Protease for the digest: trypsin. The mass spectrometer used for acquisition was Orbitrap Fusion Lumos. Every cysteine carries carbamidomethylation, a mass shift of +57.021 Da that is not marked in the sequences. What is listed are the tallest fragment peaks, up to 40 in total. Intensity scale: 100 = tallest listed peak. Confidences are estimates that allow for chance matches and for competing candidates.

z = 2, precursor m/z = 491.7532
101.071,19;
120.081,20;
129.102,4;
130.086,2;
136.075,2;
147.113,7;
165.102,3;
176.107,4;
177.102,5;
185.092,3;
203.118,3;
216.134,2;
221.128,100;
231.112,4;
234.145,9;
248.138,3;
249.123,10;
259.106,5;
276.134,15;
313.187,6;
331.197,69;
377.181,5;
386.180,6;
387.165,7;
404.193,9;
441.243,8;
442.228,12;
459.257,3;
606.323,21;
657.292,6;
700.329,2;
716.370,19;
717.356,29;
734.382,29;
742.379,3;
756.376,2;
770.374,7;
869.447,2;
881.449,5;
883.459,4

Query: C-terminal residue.
K, that is, lysine.

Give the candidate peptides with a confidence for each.
TFQFQPSK
ID confidence: 0.99
Could also be: none

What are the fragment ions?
[(101.071, "imm. Q"), (120.081, "imm. F"), (129.102, "y1-H2O"), (130.086, "y1-NH3"), (147.113, "y1"), (185.092, "PS internal"), (216.134, "y2-H2O"), (221.128, "a2"), (231.112, "b2-H2O"), (234.145, "y2"), (248.138, "FQ-CO internal"), (249.123, "b2"), (276.134, "FQ internal"), (313.187, "y3-H2O"), (331.197, "y3"), (377.181, "b3"), (404.193, "QFQ internal"), (441.243, "y4-H2O"), (442.228, "y4-NH3"), (459.257, "y4"), (606.323, "y5"), (716.370, "y6-H2O"), (717.356, "y6-NH3"), (734.382, "y6"), (881.449, "y7")]

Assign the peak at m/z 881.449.
Assignment for m/z 881.449: y7, i.e. the last 7 residues (FQFQPSK), charge 1+.

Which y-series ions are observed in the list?
y1, y2, y3, y4, y5, y6 and y7.

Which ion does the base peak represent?
The signal at m/z 221.128 is annotated a2: the first 2 residues (TF), charge 1+, minus CO.